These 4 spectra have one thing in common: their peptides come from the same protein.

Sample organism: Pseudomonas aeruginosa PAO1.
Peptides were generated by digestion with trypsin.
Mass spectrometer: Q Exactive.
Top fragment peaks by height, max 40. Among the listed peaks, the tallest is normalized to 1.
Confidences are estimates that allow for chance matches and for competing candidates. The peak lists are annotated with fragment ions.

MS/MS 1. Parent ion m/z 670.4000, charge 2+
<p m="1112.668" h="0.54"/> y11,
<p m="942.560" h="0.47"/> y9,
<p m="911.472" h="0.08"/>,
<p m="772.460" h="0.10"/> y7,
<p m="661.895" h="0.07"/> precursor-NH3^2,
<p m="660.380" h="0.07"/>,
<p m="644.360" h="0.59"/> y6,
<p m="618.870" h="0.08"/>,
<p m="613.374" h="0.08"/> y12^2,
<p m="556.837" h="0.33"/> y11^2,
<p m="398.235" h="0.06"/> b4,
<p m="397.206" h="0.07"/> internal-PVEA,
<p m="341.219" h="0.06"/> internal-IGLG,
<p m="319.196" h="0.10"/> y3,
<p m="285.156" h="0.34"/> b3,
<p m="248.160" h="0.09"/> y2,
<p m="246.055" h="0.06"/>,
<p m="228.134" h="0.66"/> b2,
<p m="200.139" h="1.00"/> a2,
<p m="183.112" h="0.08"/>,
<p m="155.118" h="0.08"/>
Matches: {"NIGLGLKPVEATK": "99%"}

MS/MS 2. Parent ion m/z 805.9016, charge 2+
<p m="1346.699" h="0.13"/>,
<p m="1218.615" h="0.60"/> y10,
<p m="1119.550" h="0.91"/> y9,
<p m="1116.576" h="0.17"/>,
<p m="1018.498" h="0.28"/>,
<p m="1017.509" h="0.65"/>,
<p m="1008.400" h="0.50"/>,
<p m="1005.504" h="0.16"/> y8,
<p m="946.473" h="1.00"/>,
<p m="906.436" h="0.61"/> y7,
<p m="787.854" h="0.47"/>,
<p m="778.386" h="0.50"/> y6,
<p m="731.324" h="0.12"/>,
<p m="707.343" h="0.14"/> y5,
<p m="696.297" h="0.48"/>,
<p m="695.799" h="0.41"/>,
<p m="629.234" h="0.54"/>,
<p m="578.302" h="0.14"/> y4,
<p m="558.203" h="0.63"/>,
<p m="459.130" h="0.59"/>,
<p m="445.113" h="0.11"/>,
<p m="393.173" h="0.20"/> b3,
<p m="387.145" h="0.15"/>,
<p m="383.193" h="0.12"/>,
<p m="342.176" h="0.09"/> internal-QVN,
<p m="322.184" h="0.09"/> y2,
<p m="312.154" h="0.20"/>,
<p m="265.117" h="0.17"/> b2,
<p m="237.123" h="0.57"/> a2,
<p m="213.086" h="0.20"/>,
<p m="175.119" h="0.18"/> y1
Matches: {"TYQVNVQAEQQFR": "99%"}

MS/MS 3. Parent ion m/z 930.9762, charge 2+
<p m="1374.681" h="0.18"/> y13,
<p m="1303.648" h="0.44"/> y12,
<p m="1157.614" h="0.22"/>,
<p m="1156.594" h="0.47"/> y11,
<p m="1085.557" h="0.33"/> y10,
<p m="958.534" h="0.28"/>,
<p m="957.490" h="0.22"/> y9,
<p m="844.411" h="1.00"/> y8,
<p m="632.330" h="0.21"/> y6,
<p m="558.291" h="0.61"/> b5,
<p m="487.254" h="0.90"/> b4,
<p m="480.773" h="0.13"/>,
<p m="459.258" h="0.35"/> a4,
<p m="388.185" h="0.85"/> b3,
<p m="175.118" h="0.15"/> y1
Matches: {"[-17.0265]-QYLVAFAQLPDAASLDR": "99%"}

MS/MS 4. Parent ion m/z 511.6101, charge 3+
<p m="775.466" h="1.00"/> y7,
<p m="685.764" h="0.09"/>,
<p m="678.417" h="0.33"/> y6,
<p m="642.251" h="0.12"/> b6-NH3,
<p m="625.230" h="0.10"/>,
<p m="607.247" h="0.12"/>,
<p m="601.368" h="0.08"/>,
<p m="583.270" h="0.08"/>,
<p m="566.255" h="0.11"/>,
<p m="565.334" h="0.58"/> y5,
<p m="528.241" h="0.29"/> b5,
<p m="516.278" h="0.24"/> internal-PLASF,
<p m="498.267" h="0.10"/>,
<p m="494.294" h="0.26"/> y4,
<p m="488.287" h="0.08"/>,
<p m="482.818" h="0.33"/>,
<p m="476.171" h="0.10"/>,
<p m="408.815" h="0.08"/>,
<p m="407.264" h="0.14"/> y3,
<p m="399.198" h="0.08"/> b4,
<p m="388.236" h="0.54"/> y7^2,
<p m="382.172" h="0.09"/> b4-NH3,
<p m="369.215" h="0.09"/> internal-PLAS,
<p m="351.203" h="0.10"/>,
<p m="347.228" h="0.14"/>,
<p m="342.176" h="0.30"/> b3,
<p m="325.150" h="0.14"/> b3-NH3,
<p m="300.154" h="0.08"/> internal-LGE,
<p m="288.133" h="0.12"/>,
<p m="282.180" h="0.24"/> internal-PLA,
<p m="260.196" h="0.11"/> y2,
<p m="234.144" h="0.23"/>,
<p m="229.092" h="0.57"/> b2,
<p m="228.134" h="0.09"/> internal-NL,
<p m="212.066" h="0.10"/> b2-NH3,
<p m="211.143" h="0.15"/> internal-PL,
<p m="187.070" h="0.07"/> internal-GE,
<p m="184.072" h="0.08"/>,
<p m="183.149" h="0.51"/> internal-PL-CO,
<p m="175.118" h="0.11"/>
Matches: {"NNLGEMVPLASFIK": "99%"}

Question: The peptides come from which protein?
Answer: Efflux pump membrane transporter (mexF, Q9I0Y8).

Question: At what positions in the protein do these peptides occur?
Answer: NIGLGLKPVEATK (422-434), QYLVAFAQLPDAASLDR (579-595), TYQVNVQAEQQFR (778-790), NNLGEMVPLASFIK (803-816).

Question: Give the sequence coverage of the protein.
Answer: Covered residues: 57/1062 (5%).